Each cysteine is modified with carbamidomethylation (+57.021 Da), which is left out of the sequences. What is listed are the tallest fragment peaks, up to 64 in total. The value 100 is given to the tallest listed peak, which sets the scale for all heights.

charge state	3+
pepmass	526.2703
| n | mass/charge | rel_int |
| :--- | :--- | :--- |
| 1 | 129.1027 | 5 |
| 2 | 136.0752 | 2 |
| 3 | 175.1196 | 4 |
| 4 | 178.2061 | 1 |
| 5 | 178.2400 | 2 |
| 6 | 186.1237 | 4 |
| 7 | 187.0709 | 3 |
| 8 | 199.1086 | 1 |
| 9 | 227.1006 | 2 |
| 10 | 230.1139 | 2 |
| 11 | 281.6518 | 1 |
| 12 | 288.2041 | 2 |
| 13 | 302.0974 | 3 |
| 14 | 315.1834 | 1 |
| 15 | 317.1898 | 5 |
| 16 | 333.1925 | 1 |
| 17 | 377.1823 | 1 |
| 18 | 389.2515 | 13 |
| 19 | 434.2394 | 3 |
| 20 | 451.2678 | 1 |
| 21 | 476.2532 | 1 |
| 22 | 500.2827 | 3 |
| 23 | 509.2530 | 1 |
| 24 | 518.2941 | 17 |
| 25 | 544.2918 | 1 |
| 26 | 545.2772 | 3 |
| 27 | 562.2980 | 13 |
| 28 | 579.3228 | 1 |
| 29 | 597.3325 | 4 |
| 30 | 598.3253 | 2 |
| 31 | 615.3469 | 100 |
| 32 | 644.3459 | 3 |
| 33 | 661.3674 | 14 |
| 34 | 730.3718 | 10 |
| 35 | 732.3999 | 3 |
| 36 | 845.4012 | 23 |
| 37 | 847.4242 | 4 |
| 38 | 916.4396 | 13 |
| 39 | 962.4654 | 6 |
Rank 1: GKFTQVADDPETLR
Posterior probability: 0.99
Modifications: none | Elemental formula: C68H109N19O24 | Calculated monoisotopic mass: 1575.7893 Da | Backbone bonds with an ion: 12 of 13 | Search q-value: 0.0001 | Order taken from the database: G1-K2
Marked peaks: y1 = 175.1196 | b2 = 186.1237 | int. AD = 187.0709 | int. PE-CO = 199.1086 | int. PE = 227.1006 | int. TQ = 230.1139 | b5++ = 281.6518 | y2 = 288.2041 | int. ADD = 302.0974 | b3-H2O = 315.1834 | b3 = 333.1925 | int. FTQ = 377.1823 | y3 = 389.2515 | b4 = 434.2394 | int. FTQV = 476.2532 | y4-H2O = 500.2827 | y4 = 518.2941 | b5-H2O = 544.2918 | b5-NH3 = 545.2772 | b5 = 562.2980 | y5-H2O = 597.3325 | y5-NH3 = 598.3253 | y5 = 615.3469 | b6-NH3 = 644.3459 | b6 = 661.3674 | y6 = 730.3718 | b7 = 732.3999 | y7 = 845.4012 | b8 = 847.4242 | y8 = 916.4396 | b9 = 962.4654

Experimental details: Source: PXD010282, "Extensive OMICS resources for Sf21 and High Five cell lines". The study covers Spodoptera frugiperda and Trichoplusia ni. Sample conditions: strain: High Five; material: cells; extract: tryptic peptides, high pH reversed-phase prefractionated; method: MaxQuant Andromeda peak list, HCD FTMS. Peptides were produced with trypsin as the protease. Where isotope peaks gave a fragment's charge, it was converted to its singly charged m/z.